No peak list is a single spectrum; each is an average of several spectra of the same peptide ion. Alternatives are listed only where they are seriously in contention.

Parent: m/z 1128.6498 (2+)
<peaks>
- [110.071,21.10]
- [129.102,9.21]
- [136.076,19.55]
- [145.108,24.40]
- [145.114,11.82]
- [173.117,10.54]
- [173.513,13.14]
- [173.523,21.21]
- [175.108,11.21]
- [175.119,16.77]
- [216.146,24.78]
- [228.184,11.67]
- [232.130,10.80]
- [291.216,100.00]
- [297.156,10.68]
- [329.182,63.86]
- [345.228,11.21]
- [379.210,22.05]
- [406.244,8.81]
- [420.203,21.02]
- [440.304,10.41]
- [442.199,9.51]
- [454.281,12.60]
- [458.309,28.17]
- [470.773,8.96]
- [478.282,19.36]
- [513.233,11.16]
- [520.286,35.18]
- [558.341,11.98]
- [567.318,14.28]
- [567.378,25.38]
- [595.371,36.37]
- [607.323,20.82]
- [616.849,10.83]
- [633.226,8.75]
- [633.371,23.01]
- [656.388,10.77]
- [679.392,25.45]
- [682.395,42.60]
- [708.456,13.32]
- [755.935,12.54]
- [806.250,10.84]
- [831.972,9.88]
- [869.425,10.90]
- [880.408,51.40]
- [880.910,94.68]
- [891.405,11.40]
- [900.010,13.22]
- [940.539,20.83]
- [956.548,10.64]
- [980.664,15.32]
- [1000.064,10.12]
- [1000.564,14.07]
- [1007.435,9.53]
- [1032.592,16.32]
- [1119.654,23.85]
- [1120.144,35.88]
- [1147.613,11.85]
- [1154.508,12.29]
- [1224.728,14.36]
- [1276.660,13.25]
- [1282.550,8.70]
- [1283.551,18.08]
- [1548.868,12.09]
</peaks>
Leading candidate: (+144.10)-ISLHLK(+144.10)EDATNLLNDK(+144.10)
Confidence: 99%
Could also be: n/a
Mods: an iTRAQ 4-plex tag on the N-terminus, an iTRAQ 4-plex tag on K6 and an iTRAQ 4-plex tag on K16; Formula: C91[13C]9H170N25[15N]3O30; Intensity explained: 47%; Bond coverage: 13 of 15; Residues the ladder does not order: A9-N11
Explained peaks: Imm-H at 110.071 | cleaved tag at 145.108 | y1 at 291.216 | int TNL at 329.182 | b2 at 345.228 | y2 at 406.244 | b3-H2O at 440.304 | b3 at 458.309 | y3 at 520.286 | a4 at 567.378 | b4 at 595.371 | y4 at 633.371 | b5 at 708.456 | b11++ at 755.935 | y13++ at 900.010 | y14++ at 956.548 | b6 at 980.664 | y15++ at 1000.064 | y15++ iso1 at 1000.564 | y8 at 1032.592 | precursor-H2O++ at 1119.654 | precursor-NH3++ at 1120.144 | y9 at 1147.613 | b8 at 1224.728 | y10 at 1276.660 | y11 at 1548.868

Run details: The sample was prepared from Plasmodium falciparum. Fragmentation used: HCD.